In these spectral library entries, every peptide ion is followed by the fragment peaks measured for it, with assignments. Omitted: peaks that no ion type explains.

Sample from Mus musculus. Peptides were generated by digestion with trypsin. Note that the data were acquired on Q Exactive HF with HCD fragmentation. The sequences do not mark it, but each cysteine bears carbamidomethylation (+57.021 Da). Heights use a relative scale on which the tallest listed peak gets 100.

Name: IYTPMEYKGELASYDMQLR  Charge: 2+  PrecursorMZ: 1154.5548
175.118 25 y(1)
249.159 21 a(2)
251.104 15 int(SY)
277.152 26 b(2)
358.143 25 int(PME)
521.208 15 int(PMEY)
547.302 38 y(4)
912.422 29 y(7)
965.954 58 y(16)^2
983.461 24 y(8)
1096.546 22 y(9)
1282.621 100 y(11)
1410.694 52 y(12)
1573.760 39 y(13)
1930.885 28 y(16)
Match confidence: 0.99

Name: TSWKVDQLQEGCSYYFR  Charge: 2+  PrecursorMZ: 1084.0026
159.092 62 immonium W
175.119 20 y(1)
315.182 25 int(WK)
322.187 16 y(2)
357.154 19 b(3)-H2O
485.252 19 y(3)
602.333 23 b(5)
735.334 17 y(5)
952.399 46 y(7)
1081.450 49 y(8)
1209.497 57 y(9)
1322.572 39 y(10)
1450.624 28 y(11)
1565.662 100 y(12)
1664.729 76 y(13)
Match confidence: 0.99

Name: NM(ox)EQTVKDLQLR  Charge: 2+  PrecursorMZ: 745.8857
175.119 16 y(1)
198.087 13 b(2)-CH4SO
245.059 5 b(2)-NH3
262.085 28 b(2)
288.203 7 y(2)
327.131 10 b(3)-CH4SO
391.130 11 b(3)
529.345 45 y(4)
615.349 13 y(10)^2
644.372 24 y(5)
656.861 8 y(11)-CH4SO^2
688.863 7 y(11)^2
713.886 100 prec-CH4SO^2
737.370 28 prec-NH3^2
772.469 41 y(6)
871.540 28 y(7)
972.584 42 y(8)
1100.641 25 y(9)
1229.681 33 y(10)
Match confidence: 0.99

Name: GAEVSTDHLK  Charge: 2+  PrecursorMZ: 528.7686
74.061 6 immonium T
84.045 15 immonium E-H2O
84.081 47 immonium K-NH3
86.097 16 immonium L/I
101.071 62 a(2)
102.055 44 immonium E
110.071 16 immonium H
129.066 98 b(2)
129.102 89 y(1)-H2O
130.087 28 y(1)-NH3
147.113 35 y(1)
173.092 8 int(AE-CO)
187.108 6 int(VS)
201.087 10 int(AE)
230.114 8 a(3)
251.150 8 int(HL)
258.109 71 b(3)
260.196 10 y(2)
350.686 11 y(6)^2
366.176 4 int(DHL)
397.257 24 y(3)
441.173 12 int(STDH)
455.735 29 y(8)-H2O^2
512.284 7 y(4)
520.261 7 prec-NH3^2
613.332 19 y(5)
682.346 6 y(6)-H2O
700.362 100 y(6)
799.429 46 y(7)
910.465 6 y(8)-H2O
Match confidence: 0.99